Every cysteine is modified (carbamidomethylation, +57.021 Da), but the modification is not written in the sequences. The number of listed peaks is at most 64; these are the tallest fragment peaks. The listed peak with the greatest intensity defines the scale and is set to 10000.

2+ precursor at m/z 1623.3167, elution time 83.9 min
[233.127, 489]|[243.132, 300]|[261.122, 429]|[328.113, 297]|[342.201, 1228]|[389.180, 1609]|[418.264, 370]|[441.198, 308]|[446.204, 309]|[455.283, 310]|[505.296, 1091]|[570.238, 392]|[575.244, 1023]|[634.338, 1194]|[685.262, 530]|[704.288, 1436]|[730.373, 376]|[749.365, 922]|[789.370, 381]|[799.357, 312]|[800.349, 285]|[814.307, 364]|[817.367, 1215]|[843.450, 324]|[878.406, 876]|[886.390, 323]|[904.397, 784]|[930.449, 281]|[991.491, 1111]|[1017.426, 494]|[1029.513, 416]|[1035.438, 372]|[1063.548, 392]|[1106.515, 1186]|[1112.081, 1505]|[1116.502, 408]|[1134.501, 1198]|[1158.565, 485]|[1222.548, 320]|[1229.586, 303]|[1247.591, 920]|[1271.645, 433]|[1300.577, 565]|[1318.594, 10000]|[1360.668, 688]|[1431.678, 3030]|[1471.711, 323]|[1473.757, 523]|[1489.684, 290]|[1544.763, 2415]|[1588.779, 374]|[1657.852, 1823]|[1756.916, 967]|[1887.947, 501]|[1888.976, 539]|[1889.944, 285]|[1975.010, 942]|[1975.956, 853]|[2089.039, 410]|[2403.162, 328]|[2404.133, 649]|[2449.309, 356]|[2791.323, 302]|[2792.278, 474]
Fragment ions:
233.127 → int PY-CO
243.132 → int LE
261.122 → int PY
328.113 → int PDD
342.201 → b3+
389.180 → int PYQ
418.264 → y4+
441.198 → int LPDD
446.204 → int PYQG
455.283 → b4+
505.296 → y5+
570.238 → int PDDIE
575.244 → int PYQGE
634.338 → y6+
685.262 → int PDDIED
704.288 → int PYQGEE
749.365 → y7+
843.450 → b7+
878.406 → y8+
991.491 → y9+
1029.513 → b9+
1106.515 → y10+
1158.565 → b10+
1271.645 → b11+
1300.577 → y12-H2O+
1318.594 → y12+
1431.678 → y13+
1471.711 → b13-H2O+
1544.763 → y14+
1588.779 → b14+
1657.852 → y15+
1756.916 → y16+
1887.947 → y17+
2403.162 → y22+
2791.323 → y25+
Hits:
  VLELPYQGEELSMVILLPDDIEDESTGLK	very strong, 99%
Calculated mass: 3244.6312 Da | Precursor mass error: -3.8 ppm | Explained intensity: 70% | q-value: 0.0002 | Protein match: Leukocyte elastase inhibitor (SERPINB1, P30740) | Position in protein: 216-244 | Organism: Homo sapiens | Measured neutral mass: 3244.619 Da

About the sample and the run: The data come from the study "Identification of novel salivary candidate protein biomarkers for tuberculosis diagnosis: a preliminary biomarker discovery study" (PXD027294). Biological source: Homo sapiens. Experimental condition: material: saliva. The peptides result from digestion with trypsin. How were the spectra acquired? On Q Exactive, using HCD.